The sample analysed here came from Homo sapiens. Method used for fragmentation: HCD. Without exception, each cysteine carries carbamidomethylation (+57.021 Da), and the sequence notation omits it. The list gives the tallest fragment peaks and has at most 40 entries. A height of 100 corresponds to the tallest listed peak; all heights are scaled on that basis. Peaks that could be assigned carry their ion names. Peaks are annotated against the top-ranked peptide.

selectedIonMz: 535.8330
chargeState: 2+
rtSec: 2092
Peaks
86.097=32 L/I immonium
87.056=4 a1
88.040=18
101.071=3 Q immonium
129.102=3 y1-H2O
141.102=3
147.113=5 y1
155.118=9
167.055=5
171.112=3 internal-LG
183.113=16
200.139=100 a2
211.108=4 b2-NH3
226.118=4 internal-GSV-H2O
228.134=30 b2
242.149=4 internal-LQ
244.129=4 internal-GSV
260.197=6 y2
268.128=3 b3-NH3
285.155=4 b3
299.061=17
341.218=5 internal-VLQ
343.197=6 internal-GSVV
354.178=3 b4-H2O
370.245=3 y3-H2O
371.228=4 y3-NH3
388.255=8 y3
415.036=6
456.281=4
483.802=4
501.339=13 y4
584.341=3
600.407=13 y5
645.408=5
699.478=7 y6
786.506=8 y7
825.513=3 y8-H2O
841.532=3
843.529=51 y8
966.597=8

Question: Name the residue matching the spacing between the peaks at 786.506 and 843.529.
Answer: Gap 57.023: glycine (G), residue mass 57.021.

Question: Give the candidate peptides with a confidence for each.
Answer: NLGSVVLQLK
Conf.: 99%

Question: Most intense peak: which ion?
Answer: Peak m/z 200.139 -> a2: the first 2 residues (NL), charge 1+, minus CO.

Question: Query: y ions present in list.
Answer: y1, y2, y3, y4, y5, y6, y7 and y8.